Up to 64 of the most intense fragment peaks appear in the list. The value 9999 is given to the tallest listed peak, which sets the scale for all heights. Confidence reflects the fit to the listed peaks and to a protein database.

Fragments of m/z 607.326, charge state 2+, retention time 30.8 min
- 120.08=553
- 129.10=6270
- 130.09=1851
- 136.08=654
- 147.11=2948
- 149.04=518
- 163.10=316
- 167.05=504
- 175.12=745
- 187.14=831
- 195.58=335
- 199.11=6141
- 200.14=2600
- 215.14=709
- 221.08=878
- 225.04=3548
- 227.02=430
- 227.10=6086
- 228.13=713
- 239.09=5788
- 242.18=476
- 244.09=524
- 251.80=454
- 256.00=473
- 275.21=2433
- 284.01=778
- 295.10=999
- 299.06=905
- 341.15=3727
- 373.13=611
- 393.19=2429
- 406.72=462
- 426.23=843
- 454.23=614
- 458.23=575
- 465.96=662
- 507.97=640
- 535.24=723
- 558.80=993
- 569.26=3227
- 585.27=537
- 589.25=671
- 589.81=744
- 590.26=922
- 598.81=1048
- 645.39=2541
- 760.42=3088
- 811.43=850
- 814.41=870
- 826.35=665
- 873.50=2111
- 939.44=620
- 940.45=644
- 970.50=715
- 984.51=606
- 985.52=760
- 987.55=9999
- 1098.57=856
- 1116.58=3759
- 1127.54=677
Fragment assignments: 129.10 = y1-H2O | 130.09 = y1-NH3 | 147.11 = y1 | 199.11 = a2 | 200.14 = int NL-CO | 227.10 = b2 | 228.13 = int NL | 242.18 = int IK | 244.09 = int EN | 275.21 = y2 | 341.15 = b3 | 426.23 = a4 | 454.23 = b4 | 558.80 = y9^2+ | 569.26 = b5 | 598.81 = prec-NH3^2+ | 645.39 = y5 | 760.42 = y6 | 826.35 = b7 | 873.50 = y7 | 939.44 = b8 | 940.45 = b8 13C | 987.55 = y8 | 1098.57 = y9-H2O | 1116.58 = y9
Peptide call: PENLDEQIKK
P(correct): 99%
Molecular formula: C52H88N14O19 | Intensity explained: 66% | Bond coverage: 8 of 9 | From protein: Complex I assembly factor ACAD9, mitochondrial (ACAD9, Q9H845) | Location: 591-600 | Species: Homo sapiens | Measured neutral mass: 1212.637 Da

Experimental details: The sample originates from Homo sapiens. Ion dissociation was performed by HCD.